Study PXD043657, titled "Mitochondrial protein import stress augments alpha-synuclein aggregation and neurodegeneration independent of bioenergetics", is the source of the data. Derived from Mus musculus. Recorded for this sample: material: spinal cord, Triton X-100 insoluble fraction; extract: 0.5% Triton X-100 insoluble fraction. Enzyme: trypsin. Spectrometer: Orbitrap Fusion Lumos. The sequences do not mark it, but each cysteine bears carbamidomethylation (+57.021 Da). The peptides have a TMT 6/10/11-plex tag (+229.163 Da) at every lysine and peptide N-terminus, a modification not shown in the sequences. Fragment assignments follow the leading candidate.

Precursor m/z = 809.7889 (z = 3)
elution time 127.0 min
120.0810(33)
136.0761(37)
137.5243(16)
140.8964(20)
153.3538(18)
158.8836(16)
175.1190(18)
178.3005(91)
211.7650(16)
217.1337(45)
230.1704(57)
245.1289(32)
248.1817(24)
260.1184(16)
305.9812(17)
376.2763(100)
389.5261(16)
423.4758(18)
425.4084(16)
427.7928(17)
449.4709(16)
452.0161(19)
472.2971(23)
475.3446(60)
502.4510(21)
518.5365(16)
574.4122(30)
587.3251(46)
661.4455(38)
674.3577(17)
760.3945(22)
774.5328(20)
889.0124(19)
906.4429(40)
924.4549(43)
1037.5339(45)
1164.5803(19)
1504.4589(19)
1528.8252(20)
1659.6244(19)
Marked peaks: 376.28 (y1 +K), 475.34 (y2 +V), 574.41 (y3 +V), 661.45 (y4 +S), 774.53 (y5 +I), 472.30 (b2 +EL), 587.33 (b3 +N[Deamidated]), 674.36 (b4 +S), 924.45 (b6 +YS), 1037.53 (b7 +I), 906.44 (b6-H2O), 217.13 (int(PF-CO)), 245.13 (int(PF)), 120.08 (immonium F), 136.08 (immonium Y), 230.17 (intact tag)
Assignment: ELN[Deamidated]SYSIPFLGSDISVVK (99%)
Mods: deamidation on N3; Monoisotopic mass: 2426.3350 Da; Backbone bonds with an ion: 10 of 17; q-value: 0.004; Precursor neutral mass: 2426.345 Da; Residues whose order the peaks leave open: E1-L2, Y5-S6, P8-D13